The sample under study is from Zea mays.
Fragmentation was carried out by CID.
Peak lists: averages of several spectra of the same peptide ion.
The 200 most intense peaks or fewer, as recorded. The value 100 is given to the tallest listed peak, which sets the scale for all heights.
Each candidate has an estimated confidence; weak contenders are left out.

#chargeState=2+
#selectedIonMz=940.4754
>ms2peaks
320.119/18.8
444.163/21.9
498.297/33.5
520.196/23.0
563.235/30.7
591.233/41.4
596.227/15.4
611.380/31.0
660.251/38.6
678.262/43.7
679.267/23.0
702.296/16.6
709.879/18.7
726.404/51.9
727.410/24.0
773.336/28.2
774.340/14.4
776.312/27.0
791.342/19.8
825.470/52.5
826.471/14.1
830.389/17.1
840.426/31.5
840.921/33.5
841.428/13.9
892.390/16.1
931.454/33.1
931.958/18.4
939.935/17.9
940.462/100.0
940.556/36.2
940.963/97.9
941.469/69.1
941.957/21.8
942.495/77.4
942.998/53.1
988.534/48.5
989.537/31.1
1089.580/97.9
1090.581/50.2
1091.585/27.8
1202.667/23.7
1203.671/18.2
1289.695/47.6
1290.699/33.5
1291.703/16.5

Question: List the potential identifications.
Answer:
1. AEFDGASITYVDIHTIK [secure, 99%]

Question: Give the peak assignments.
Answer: internal-FDG (320.12) | y4 (498.30) | b5 (520.20) | a6 (563.24) | b6 (591.23) | y5 (611.38) | b7-H2O (660.25) | b7 (678.26) | b7 isotope (679.27) | y6 (726.40) | y6 isotope (727.41) | b8-H2O (773.34) | b8-H2O isotope (774.34) | b8 (791.34) | y7 (825.47) | y7 isotope (826.47) | y15++ (840.43) | y15++ isotope (840.92) | y15++ 2nd isotope (841.43) | b9 (892.39) | parent-H2O++ (931.45) | parent-H2O++ isotope (931.96) | parent++ (940.46) | parent++ isotope (940.96) | parent++ 2nd isotope (941.47) | parent++ 3rd isotope (941.96) | y8 (988.53) | y8 isotope (989.54) | y9 (1089.58) | y9 isotope (1090.58) | y9 2nd isotope (1091.59) | y10 (1202.67) | y10 isotope (1203.67) | y11 (1289.70) | y11 isotope (1290.70) | y11 2nd isotope (1291.70)

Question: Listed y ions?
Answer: y4, y5, y6, y7, y8, y9, y10, y11 and y15.